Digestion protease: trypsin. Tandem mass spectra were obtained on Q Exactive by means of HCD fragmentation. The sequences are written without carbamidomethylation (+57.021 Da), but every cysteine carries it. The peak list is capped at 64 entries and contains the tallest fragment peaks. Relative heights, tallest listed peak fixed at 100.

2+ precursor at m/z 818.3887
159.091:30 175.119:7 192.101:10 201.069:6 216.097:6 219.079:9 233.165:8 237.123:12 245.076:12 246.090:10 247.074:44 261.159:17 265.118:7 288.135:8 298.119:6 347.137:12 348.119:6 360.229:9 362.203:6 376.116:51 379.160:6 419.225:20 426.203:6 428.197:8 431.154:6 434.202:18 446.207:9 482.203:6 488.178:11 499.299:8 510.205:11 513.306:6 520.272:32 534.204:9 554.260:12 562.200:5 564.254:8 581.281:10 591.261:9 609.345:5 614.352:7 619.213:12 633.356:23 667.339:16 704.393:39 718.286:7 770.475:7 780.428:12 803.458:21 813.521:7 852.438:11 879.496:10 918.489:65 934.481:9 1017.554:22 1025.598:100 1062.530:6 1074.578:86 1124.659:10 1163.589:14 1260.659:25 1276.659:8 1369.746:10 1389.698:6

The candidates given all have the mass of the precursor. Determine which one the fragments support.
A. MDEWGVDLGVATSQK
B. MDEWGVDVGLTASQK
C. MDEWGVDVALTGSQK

Candidate C. How many b and y ions match? 13 for A, 13 for B and 16 for C.

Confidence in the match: very high
Peak assignments:
362.203,y3
419.225,y4
520.272,y5
633.356,y6
704.393,y7
803.458,y8
918.489,y9
1017.554,y10
1074.578,y11
1260.659,y12
1389.698,y13
247.074,b2
376.116,b3
562.200,b4
619.213,b5
718.286,b6
219.079,a2
348.119,a3
534.204,a4
216.097,internal SQ
245.076,internal DE
431.154,internal DEW
488.178,internal DEWG
159.091,immonium W
Probably co-isolated: YTGGMVPDVNQIIVK (2+, m/z 817.43): b2 265.118, b4 379.160, b5 510.205, y7 813.521, y9 1025.598, y13 1369.746